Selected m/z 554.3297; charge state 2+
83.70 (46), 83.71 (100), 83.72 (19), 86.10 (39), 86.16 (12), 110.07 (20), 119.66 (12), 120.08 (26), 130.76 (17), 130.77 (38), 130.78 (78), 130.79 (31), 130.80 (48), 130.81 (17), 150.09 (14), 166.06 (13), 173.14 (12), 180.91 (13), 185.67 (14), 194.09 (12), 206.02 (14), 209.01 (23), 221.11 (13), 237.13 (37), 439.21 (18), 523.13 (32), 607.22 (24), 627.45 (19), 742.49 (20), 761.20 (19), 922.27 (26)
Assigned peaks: y(5) 627.45; y(6) +D 742.49; b(2) +VH 237.13; imm. L/I 86.10; imm. H 110.07
ID: VHEDLRLLL
Estimated confidence: fairly high
Alternatives: none in contention
Modifications: none; Theoretical neutral mass: 1106.6448 Da; Precursor mass error: +0.0 ppm; Backbone bonds with an ion: 3 of 8; Taxon: Homo sapiens; Measured neutral mass: 1106.645 Da

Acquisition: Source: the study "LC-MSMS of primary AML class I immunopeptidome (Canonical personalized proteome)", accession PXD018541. Organism: Homo sapiens. The sample: material: leukemic blasts; clinical group: acute myeloid leukemia; extract: MHC class I peptides. The peptides were analyzed without enzymatic digestion. Instrument used: Q Exactive HF.